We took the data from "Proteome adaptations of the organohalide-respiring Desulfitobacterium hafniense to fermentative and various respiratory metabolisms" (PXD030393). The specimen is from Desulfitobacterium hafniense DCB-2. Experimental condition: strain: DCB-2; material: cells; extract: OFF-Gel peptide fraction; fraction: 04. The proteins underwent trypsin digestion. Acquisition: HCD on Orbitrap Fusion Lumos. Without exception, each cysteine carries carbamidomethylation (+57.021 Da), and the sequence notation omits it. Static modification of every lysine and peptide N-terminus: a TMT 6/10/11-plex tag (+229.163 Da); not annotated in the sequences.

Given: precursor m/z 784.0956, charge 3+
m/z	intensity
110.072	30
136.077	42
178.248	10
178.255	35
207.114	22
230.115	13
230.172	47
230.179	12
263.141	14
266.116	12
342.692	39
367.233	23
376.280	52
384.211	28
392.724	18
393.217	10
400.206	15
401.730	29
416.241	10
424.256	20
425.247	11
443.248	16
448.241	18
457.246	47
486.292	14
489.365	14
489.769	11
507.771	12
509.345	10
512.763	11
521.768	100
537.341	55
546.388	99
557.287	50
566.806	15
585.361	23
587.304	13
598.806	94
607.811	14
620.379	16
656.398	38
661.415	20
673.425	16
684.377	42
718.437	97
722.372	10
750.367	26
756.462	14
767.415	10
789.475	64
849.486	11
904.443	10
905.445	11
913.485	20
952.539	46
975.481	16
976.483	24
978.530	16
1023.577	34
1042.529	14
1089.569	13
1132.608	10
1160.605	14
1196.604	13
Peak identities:
376.280	y1 +K
489.365	y2 +L
546.388	y3 +G
661.415	y4 +D
718.437	y5 +G
789.475	y6 +A
952.539	y7 +Y
1023.577	y8 +A
367.233	b1 +H
424.256	b2 +G
537.341	b3 +L
684.377	b4 +M[+15.9949]
342.692	b4^2
393.217	b5^2 +T
913.485	b6 +Q
457.246	b6^2
1042.529	b7 +E
521.768	b7^2
557.287	b8^2 +A
607.811	b9^2 +T
620.379	b4-CH4SO
767.415	b5-H2O
384.211	b5-H2O^2
849.486	b6-CH4SO
448.241	b6-H2O^2
978.530	b7-CH4SO
512.763	b7-H2O^2
1196.604	b9-H2O
598.806	b9-H2O^2
509.345	a3
230.115	internal-TQ
110.072	immonium H
136.077	immonium Y
230.172	whole tag
Candidate: HGLM[+15.9949]TQEATLAYAGDGLK
Conf.: 0.99
Formula: C97[13C]8H170N24[15N]2O32S | Precursor error: +10.4 ppm | Share of listed intensity explained: 71% | Bond coverage: 17 of 17 | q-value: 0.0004 | Protein: Carbon monoxide dehydrogenase (Dhaf_3792, B8FRP8)